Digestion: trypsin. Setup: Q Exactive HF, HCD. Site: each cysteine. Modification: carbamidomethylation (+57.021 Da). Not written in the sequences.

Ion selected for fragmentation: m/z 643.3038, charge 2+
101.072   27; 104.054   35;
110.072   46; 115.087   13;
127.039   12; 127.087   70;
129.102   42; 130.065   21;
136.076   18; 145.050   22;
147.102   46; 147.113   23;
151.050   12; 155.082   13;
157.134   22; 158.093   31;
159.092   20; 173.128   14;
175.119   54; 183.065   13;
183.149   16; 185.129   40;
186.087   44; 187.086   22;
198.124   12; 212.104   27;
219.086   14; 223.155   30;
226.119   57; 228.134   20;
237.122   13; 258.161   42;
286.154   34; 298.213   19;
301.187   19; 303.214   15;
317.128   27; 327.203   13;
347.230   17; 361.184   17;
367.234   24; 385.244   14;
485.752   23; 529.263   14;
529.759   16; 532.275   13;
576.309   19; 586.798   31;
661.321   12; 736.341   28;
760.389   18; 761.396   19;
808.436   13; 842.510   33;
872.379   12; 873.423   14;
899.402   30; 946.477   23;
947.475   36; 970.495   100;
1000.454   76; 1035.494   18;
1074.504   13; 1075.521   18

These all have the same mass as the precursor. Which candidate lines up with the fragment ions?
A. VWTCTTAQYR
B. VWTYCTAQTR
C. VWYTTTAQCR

B.

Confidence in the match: 0.99
Annotated peaks: 1000.45 [y8], 175.12 [y1], 258.16 [a2], 286.15 [b2], 158.09 [y1-NH3], 899.40 [y7], 736.34 [y6], 101.07 [imm(Q)], 159.09 [imm(W)], 576.31 [y5], 136.08 [imm(Y)]